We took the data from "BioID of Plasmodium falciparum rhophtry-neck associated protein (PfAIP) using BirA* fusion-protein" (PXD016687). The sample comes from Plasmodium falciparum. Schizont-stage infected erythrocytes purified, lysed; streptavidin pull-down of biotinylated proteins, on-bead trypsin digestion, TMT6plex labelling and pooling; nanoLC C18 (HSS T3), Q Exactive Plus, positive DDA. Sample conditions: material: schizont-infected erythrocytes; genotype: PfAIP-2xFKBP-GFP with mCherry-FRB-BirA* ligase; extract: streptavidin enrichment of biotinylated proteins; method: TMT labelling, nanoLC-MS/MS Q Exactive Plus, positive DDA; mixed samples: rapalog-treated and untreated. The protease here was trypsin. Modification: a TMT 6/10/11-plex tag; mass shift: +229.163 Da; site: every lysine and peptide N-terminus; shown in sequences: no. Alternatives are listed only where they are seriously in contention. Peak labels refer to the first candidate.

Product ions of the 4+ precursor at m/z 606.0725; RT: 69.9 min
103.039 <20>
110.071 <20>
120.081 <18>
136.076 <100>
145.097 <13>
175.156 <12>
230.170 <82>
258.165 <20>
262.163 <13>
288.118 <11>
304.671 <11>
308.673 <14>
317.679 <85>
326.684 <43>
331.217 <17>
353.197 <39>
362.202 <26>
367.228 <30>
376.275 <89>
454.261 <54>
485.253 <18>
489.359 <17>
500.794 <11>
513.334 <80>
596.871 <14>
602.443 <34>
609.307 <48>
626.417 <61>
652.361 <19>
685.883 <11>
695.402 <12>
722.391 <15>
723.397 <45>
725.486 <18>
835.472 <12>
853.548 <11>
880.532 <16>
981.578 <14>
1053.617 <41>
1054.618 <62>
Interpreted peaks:
y(1): 376.275
y(2): 513.334
y(3): 626.417
y(4): 725.486
y(5): 853.548
y(6) 2+: 500.794
b(1): 367.228
b(2): 454.261
b(4): 652.361
b(4) 2+: 326.684
b(5): 723.397
b(5) 2+: 362.202
b(4)-H2O 2+: 317.679
b(5)-H2O 2+: 353.197
b(7)-H2O 2+: 485.253
a(5): 695.402
int(TAD): 288.118
immonium H: 110.071
immonium F: 120.081
immonium Y: 136.076
tag ion: 230.170
Best candidate: HSPTAYTADTFM(ox)QVIHK
Assignment confidence: 99%
Modifications: oxidation on M12; Elemental formula: C103[13C]8H171N25[15N]2O31S; Calculated mass: 2420.2564 Da; Precursor error: +1.8 ppm; Explained intensity: 68%; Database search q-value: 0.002; Protein's organism: Plasmodium falciparum; Neutral mass: 2420.261 Da; Residues the ladder does not order: P3-T4, Y6-F11